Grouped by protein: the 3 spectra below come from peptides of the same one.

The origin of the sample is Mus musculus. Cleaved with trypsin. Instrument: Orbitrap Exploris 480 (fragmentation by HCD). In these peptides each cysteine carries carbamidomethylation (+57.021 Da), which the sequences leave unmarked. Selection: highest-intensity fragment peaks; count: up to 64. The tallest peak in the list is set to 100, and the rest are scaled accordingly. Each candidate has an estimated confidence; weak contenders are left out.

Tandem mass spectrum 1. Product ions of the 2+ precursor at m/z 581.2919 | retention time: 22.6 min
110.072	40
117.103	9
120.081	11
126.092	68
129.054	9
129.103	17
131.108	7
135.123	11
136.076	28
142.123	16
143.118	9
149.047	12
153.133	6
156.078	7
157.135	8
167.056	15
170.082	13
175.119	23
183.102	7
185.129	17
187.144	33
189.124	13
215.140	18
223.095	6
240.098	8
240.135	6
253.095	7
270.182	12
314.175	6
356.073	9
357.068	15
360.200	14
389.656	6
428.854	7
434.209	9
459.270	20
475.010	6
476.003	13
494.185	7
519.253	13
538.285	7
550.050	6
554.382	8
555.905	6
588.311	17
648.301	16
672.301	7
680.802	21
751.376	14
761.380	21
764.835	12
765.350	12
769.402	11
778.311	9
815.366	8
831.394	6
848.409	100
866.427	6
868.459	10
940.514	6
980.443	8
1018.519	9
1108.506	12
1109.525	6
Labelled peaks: y1 (175.119) | b2 (314.175) | y4 (519.253) | y5 (648.301) | y6 (761.380) | y7-NH3 (831.394) | y7 (848.409)
ID: VK(mal)SLETENR
Posterior probability: 99%

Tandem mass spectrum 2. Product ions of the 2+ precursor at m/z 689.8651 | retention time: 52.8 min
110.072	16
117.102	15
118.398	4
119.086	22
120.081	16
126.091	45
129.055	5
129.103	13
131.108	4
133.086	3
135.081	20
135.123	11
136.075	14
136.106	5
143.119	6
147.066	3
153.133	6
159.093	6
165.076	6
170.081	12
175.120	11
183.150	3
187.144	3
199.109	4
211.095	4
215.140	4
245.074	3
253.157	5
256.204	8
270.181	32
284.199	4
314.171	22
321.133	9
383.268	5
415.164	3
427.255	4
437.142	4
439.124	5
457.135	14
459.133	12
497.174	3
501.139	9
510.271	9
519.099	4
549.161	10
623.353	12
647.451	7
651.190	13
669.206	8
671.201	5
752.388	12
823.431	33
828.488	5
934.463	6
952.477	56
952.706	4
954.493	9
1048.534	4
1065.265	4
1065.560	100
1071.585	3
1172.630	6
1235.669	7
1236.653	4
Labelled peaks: immonium Y (136.075) | y1 (175.120) | b2 (314.171) | b3 (427.255) | y4 (510.271) | y5 (623.353) | y6 (752.388) | y7 (823.431) | y8-H2O (934.463) | y8 (952.477) | y9-NH3 (1048.534) | y9 (1065.560)
ID: VK(mal)LEAEIATYR
Posterior probability: 99%

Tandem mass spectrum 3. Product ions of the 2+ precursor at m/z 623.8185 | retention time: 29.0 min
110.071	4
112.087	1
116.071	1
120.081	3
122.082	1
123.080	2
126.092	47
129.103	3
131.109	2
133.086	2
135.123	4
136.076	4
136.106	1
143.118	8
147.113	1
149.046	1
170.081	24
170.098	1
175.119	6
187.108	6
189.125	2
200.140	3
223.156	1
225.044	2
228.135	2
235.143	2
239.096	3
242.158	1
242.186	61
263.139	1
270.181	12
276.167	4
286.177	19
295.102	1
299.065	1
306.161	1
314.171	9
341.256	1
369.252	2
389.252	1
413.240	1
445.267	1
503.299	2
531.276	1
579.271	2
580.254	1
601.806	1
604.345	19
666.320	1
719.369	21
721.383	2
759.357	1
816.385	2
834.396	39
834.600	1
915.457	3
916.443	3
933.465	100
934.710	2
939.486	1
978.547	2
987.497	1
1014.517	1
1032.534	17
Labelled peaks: immonium R-NH3 (112.087) | y1 (175.119) | a1 (187.108) | internal NI-CO (200.140) | internal NI (228.135) | y2 (276.167) | a2 (286.177) | b2 (314.171) | y3 (389.252) | b3 (413.240) | y4 (503.299) | y5 (604.345) | y6 (719.369) | y7-H2O (816.385) | y7 (834.396) | y8-H2O (915.457) | y8-NH3 (916.443) | y8 (933.465) | y9-H2O (1014.517) | y9 (1032.534)
ID: K(mal)VVDDTNITR
Posterior probability: 99%

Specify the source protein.
Keratin, type I cytoskeletal 18 (Krt18, P05784).

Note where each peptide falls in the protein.
VKSLETENR (90-98), KVVDDTNITR (180-189), VKLEAEIATYR (364-374).

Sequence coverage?
The sequence coverage is 30 of 423 residues, equal to 7%.